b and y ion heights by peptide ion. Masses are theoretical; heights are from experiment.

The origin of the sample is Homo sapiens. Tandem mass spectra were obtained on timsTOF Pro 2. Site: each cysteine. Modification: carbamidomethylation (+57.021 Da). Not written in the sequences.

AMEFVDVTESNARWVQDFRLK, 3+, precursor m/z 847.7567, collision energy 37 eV
260.1969: 73 y2, 332.1275: 81 b3, 479.1959: 12 b4, 563.3664: 64 y4, 578.2643: 41 b5, 693.2913: 31 b6,
760.4100: 48 y12++, 792.3597: 28 b7, 806.4519: 39 y6, 824.9313: 59 y13++, 875.4552: 55 y14++, 893.4073: 44 b8,
924.9894: 71 y15++, 932.4384: 21 b16++, 982.5029: 100 y16++, 1032.0371: 56 y17++, 1091.5996: 33 y8, 1105.5713: 36 y18++,
1170.0925: 57 y19++

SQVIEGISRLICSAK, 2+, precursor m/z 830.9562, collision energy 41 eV
305.1819: 65 y3, 315.1663: 100 b3, 465.2126: 64 y4, 557.2930: 92 b5, 578.2966: 36 y5, 614.3144: 46 b6,
691.3807: 70 y6, 847.4818: 71 y7, 934.5139: 80 y8, 1047.5979: 53 y9, 1083.6157: 75 b10, 1104.6194: 75 y10,
1196.6997: 47 b11, 1233.6620: 75 y11, 1346.7461: 33 y12, 1356.7303: 42 b12, 1445.8145: 20 y13, 1514.7996: 48 b14

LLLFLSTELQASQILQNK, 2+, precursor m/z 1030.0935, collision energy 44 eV
340.2595: 77 b3, 389.2143: 100 y3, 487.3279: 64 b4, 502.2984: 58 y4, 600.4119: 61 b5, 615.3824: 72 y5,
687.4440: 51 b6, 743.4410: 6 y6, 788.4916: 30 b7, 830.4730: 73 y7, 901.5101: 69 y8, 917.5342: 84 b8,
1029.5687: 73 y9, 1030.6183: 19 b9, 1142.6528: 59 y10, 1158.6769: 58 b10, 1229.7140: 17 b11, 1271.6954: 23 y11,
1372.7430: 32 y12, 1459.7751: 50 y13, 1557.8887: 6 b14, 1670.9728: 51 b15

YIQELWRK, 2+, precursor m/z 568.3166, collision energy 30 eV
277.1547: 39 b2, 303.2139: 55 y2, 405.2133: 38 b3, 489.2932: 30 y3, 534.2559: 32 b4, 602.3773: 63 y4,
647.3399: 16 b5, 731.4199: 87 y5, 833.4192: 14 b6, 859.4785: 100 y6, 972.5625: 9 y7

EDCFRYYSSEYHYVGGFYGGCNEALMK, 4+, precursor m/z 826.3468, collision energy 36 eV
433.1989: 42 y7++, 461.7097: 26 y8++, 490.2204: 40 y9++, 571.7521: 45 y10++, 645.2863: 34 y11++, 705.3600: 13 y6,
865.3906: 48 y7, 922.4121: 23 y8, 950.3858: 42 b14++, 979.4336: 36 y9, 983.4348: 24 y17++, 1007.4072: 43 b16++,
1080.9414: 100 b17++, 1091.4720: 44 y19++, 1121.4357: 19 b8, 1142.4969: 9 y10, 1162.4731: 50 b18++, 1190.9839: 33 b19++,
1219.4946: 16 b20++

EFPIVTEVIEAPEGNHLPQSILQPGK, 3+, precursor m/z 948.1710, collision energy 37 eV
277.1183: 72 b2, 374.1711: 39 b3, 429.2456: 32 y4, 484.2822: 100 y9++, 487.2551: 53 b4, 586.3235: 98 b5,
687.3712: 46 b6, 807.9335: 66 y15++, 816.4138: 38 b7, 843.4521: 84 y16++, 907.9734: 83 y17++, 915.4822: 73 b8,
964.5154: 49 y18++, 987.0044: 82 b18++, 1078.5709: 43 y20++, 1080.6411: 51 y10, 1129.0947: 69 y21++, 1157.6089: 53 b10,
1178.6290: 37 y22++, 1271.6631: 34 b23++, 1283.6974: 67 y24++

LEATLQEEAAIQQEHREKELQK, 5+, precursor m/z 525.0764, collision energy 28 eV
243.1339: 41 b2, 275.1714: 40 y2, 314.1711: 56 b3, 388.2554: 39 y3, 415.2187: 43 b4, 465.7720: 37 y7++,
528.3028: 31 b5, 534.3015: 61 y8++, 598.8228: 45 y9++, 645.3930: 50 y5, 656.3614: 40 b6, 662.8521: 95 y10++,
726.8813: 26 y11++, 783.4233: 80 y12++, 785.4040: 47 b7, 818.9419: 100 y13++, 846.4154: 100 b15++, 854.4604: 80 y14++,
918.9818: 48 y15++, 924.4659: 32 b16++, 930.5367: 34 y7, 983.5031: 54 y16++, 1067.5956: 29 y8, 1324.6968: 12 y10

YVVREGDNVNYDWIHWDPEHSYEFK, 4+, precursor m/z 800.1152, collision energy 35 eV
263.1390: 61 b2, 294.1812: 37 y2, 362.2074: 27 b3, 423.2238: 76 y3, 467.2249: 57 b8++, 470.2140: 67 y7++,
516.7591: 56 b9++, 518.3085: 35 b4, 518.7404: 91 y8++, 573.7805: 42 b10++, 586.2872: 47 y4, 647.3511: 4 b5,
655.3122: 42 b11++, 673.3192: 16 y5, 704.3726: 10 b6, 712.8257: 67 b12++, 737.8229: 65 y11++, 794.3650: 11 y12++,
810.3781: 25 y6, 819.3995: 91 b7, 862.4073: 22 b14++, 887.4046: 100 y13++, 930.9368: 36 b15++, 933.4424: 69 b8,
939.4207: 24 y7, 944.9181: 75 y14++, 1026.4497: 82 y15++, 1032.5109: 30 b9, 1036.4734: 36 y8, 1081.4900: 98 b17++,
1083.4712: 21 y16++, 1146.5538: 53 b10, 1151.5004: 18 y9, 1194.5376: 25 b19++, 1309.6172: 65 b11, 1337.5797: 23 y10,
1424.6440: 4 b12

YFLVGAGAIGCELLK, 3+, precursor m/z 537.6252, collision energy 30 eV
311.1390: 49 b2, 424.2231: 35 b3, 502.3235: 42 y4, 523.2915: 30 b4, 580.3130: 19 b5, 651.3501: 40 b6,
662.3542: 34 y5, 708.3715: 46 b7, 719.3756: 100 y6, 779.4086: 48 b8, 832.4597: 52 y7, 903.4968: 25 y8,
960.5183: 35 y9, 1088.5769: 25 y11

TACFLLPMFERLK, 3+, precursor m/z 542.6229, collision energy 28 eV
333.1227: 27 b3, 460.7548: 34 y7++, 480.1911: 42 b4, 517.2968: 45 y8++, 545.3406: 47 y4, 573.8388: 45 y9++,
593.2752: 31 b5, 647.3730: 24 y10++, 692.4090: 46 y5, 706.3593: 21 b6, 727.3884: 22 y11++, 803.4120: 15 b7,
823.4495: 18 y6, 920.5023: 100 y7, 934.4525: 17 b8, 1033.5863: 29 y8, 1146.6704: 15 y9

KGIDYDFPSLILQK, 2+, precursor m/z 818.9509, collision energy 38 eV
275.1714: 34 y2, 388.2554: 72 y3, 414.2347: 100 b4, 501.3395: 58 y4, 577.2980: 21 b5, 614.4236: 48 y5,
692.3250: 30 b6, 701.4556: 69 y6, 798.5084: 65 y7, 839.3934: 77 b7, 945.5768: 42 y8, 1023.4782: 52 b9,
1060.6038: 31 y9, 1136.5623: 46 b10, 1223.6670: 39 y10, 1249.6464: 37 b11, 1338.6940: 46 y11, 1362.7303: 25 b12,
1451.7781: 23 y12, 1490.7889: 34 b13, 1508.7996: 15 y13